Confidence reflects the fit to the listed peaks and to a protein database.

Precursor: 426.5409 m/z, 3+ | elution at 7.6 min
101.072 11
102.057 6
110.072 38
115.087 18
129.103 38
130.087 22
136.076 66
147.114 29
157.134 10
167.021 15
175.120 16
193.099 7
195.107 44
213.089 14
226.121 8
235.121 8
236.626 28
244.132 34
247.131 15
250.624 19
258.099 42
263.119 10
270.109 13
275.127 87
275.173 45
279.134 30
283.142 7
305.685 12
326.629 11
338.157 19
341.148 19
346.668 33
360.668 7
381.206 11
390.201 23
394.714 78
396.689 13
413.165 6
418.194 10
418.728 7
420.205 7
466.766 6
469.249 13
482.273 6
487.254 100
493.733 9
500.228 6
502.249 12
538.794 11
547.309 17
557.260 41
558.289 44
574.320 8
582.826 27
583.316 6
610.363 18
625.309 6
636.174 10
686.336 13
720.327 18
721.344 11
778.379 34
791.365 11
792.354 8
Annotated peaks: 147.114 (y1), 275.173 (y3), 390.201 (y4), 487.254 (y5), 244.132 (y5 2+), 558.289 (y6), 778.379 (y8), 502.249 (y10 2+), 275.127 (b2), 250.624 (b4 2+), 557.260 (b5), 279.134 (b5 2+), 720.327 (b6), 360.668 (b6 2+), 791.365 (b7), 129.103 (y1-H2O), 130.087 (y1-NH3), 493.733 (y10-NH3 2+), 247.131 (a2), 213.089 (int PD), 226.121 (int PQ), 235.121 (int HP), 270.109 (int PDG), 283.142 (int PQG), 341.148 (int APDG), 420.205 (int HPQG), 101.072 (Imm-Q), 110.072 (Imm-H), 136.076 (Imm-Y)
Best hit: HHPQGYAPDGAK
Confidence: 99%
Modifications: none; Molecular formula: C56H80N18O17; Calculated monoisotopic mass: 1276.5949 Da; Precursor error: +4.7 ppm; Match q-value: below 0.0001; Source protein: Uncharacterized protein (C3Y92_18265, A0A4P6HPQ1); Residues: 56-67; Neutral mass: 1276.601 Da; Residues the ladder does not order: P3-Q4, G10-A11

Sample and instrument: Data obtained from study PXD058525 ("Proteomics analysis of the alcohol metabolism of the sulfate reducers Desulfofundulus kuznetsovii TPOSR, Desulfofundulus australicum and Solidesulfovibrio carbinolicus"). Experimental condition: material: cells; genotype: wild type; treatment: electron donor: methanol; dose: 20 mM; medium: sulfate basal medium with cobalt and vitamin B12; time: mid-exponential phase. The proteins underwent trypsin digestion. Fragmentation: HCD; instrument: Orbitrap Exploris 480.